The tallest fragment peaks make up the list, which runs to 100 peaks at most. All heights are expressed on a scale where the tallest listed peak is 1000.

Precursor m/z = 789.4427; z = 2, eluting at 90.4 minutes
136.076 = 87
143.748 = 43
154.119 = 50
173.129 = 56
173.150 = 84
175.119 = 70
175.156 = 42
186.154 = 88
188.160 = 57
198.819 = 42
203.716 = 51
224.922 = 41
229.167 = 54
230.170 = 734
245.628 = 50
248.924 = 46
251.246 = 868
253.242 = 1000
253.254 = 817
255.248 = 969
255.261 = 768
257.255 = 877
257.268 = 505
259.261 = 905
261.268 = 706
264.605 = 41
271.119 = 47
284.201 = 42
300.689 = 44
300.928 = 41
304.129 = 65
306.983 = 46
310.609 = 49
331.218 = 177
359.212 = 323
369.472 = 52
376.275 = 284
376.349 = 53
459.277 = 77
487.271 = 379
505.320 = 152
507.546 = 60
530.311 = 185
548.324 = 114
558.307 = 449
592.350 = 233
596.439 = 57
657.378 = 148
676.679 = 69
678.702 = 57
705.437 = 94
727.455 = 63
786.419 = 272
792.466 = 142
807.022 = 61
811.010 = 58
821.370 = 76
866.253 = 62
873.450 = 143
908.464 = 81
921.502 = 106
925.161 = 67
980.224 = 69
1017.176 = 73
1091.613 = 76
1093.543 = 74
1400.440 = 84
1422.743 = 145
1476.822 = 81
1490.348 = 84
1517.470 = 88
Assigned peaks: y1 +K(+229.16) (376.275) | y2 +E (505.320) | y3 +S (592.350) | y4 +I (705.437) | y5 +S (792.466) | y6 +E (921.502) | y8 +AV (1091.613) | b1 +(+229.16)-E (359.212) | b2 +Q (487.271) | b3 +A (558.307) | b4 +V (657.378) | b5 +E (786.419) | b6 +S (873.450) | a1 (331.218) | a2 (459.277) | a3 (530.311) | tag ion (230.170)
Top hit: (+229.16)-EQAVESISEK(+229.16) (confidence 0.99)
Modified residues: a TMT 6/10/11-plex tag on the N-terminus and a TMT 6/10/11-plex tag on K10 | Elemental formula: C62[13C]8H118N14[15N]2O24 | Theoretical neutral mass: 1576.8714 Da | Precursor mass error: -0.3 ppm | Explained intensity: 28% | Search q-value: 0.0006 | Order not shown by the fragments: none

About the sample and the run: The sample was prepared from Mytilus galloprovincialis. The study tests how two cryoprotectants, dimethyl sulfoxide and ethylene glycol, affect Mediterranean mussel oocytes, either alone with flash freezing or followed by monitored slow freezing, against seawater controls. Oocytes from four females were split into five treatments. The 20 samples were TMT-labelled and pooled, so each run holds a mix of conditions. Experimental condition: material: oocytes; multiplexed conditions: seawater control, DMSO 1.5 M, ethylene glycol 1.5 M, each cryoprotectant with flash freezing or monitored slow freezing; fraction: 2. The digest was prepared with trypsin. MS used: LTQ Orbitrap Elite.